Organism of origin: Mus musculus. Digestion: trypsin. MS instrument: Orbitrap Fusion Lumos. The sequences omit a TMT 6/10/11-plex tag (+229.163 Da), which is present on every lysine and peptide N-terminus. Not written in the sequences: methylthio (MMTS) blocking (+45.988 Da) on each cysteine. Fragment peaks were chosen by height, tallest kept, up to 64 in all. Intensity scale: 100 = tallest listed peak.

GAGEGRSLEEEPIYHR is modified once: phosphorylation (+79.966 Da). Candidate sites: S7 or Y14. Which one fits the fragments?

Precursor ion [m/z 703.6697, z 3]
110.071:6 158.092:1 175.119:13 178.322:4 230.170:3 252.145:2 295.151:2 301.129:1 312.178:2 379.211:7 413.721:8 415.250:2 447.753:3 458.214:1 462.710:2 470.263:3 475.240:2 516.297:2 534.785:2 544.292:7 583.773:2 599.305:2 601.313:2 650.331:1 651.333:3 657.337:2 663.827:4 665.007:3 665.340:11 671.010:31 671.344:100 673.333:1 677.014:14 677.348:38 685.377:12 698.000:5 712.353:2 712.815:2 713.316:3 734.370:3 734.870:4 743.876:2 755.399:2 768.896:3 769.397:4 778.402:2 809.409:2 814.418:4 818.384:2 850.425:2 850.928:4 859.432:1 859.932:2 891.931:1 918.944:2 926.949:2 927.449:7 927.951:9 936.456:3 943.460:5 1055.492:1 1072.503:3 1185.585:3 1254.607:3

The site is S7, that is, GAGEGRS(+79.97)LEEEPIYHR. What is seen for y5 at 685.377, y6 at 814.418 and y7 at 943.460 fits S7 and does not fit Y14.

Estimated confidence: high, 99%
Labelled peaks: 110.071 [imm. H] | 158.092 [y1-NH3] | 175.119 [y1] | 230.170 [whole tag] | 295.151 [y2-NH3] | 312.178 [y2] | 379.211 [b6++] | 413.721 [b7-H3PO4++] | 415.250 [b3] | 458.214 [y3-NH3] | 462.710 [b7++] | 470.263 [b8-H3PO4++] | 475.240 [y3] | 516.297 [a4] | 534.785 [b9-H3PO4++] | 544.292 [b4] | 583.773 [b9++] | 599.305 [b10-H3PO4++] | 601.313 [b5] | 663.827 [b11-H3PO4++] | 671.010 [precursor-H3PO4+++] | 685.377 [y5] | 698.000 [precursor-NH3+++] | 712.353 [b12-H3PO4++] | 712.815 [b11++] | 713.316 [b11++ isotope] | 734.370 [y12-H3PO4++] | 734.870 [y12-H3PO4++ isotope] | 768.896 [b13-H3PO4++] | 769.397 [b13-H3PO4++ isotope] | 814.418 [y6] | 850.425 [b14-H3PO4++] | 943.460 [y7] | 1072.503 [y8] | 1185.585 [y9] | 1254.607 [y10-H3PO4]